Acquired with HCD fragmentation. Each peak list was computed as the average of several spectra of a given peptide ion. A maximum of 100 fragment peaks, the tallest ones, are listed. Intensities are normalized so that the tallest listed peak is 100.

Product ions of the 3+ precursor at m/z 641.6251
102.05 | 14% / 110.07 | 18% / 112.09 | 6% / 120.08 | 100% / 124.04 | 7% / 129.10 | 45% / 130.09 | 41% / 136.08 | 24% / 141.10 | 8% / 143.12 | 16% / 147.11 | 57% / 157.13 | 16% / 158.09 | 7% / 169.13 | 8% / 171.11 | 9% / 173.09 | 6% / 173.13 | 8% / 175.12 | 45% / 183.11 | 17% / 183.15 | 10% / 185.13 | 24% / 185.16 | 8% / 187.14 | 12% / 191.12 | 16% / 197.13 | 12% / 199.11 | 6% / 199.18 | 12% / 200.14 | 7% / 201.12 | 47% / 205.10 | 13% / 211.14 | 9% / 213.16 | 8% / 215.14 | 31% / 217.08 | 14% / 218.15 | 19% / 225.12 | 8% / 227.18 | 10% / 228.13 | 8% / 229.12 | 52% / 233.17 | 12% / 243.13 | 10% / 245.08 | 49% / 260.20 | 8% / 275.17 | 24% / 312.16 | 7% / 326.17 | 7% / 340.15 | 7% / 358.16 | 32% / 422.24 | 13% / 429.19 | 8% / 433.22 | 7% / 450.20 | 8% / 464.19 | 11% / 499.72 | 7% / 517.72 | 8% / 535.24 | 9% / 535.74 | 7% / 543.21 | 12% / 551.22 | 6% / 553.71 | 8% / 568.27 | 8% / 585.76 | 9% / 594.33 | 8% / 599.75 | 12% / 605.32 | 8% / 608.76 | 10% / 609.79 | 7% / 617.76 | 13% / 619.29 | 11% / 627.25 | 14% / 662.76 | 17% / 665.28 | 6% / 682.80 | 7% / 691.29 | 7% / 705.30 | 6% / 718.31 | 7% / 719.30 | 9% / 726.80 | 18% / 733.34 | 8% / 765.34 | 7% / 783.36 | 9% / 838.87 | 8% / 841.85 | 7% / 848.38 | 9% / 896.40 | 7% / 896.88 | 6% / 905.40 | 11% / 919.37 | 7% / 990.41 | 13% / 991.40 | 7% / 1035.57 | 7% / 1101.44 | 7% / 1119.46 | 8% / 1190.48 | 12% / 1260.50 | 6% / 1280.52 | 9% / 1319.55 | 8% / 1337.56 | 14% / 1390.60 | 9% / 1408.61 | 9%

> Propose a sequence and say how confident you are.
IDEIAFAEAAEMATFGAK + a potassium ion in place of a proton (+37.956 Da) (site open) [0.99]

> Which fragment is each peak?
[(147.11, "y1 +K"), (218.15, "y2 +A"), (275.17, "y3 +G"), (422.24, "y4 +F"), (594.33, "y6 +AT"), (617.76, "y12^2+"), (691.29, "y13^2+ +F"), (726.80, "y14^2+ +A"), (783.36, "y15^2+ +I"), (905.40, "y17^2+ +DE"), (229.12, "b2 +ID"), (358.16, "b3 +E"), (129.10, "y1-H2O"), (130.09, "y1-NH3"), (200.14, "y2-H2O"), (608.76, "y12-H2O^2+"), (682.80, "y13-NH3^2+"), (718.31, "y14-NH3^2+"), (838.87, "y16-H2O^2+"), (896.40, "y17-H2O^2+"), (896.88, "y17-NH3^2+"), (340.15, "b3-H2O"), (201.12, "a2"), (429.19, "int DEIA"), (102.05, "immonium E"), (120.08, "immonium F")]

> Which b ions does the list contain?
b2 and b3.

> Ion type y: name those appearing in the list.
y1, y2, y3, y4, y6, y12, y13, y14, y15 and y17.

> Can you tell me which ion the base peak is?
The ion immonium F gives the peak at m/z 120.08; it corresponds to the immonium ion of phenylalanine.

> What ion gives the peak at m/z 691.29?
m/z 691.29 is due to y13^2+, that is, the last 13 residues (FAEAAEMATFGAK), charge 2+.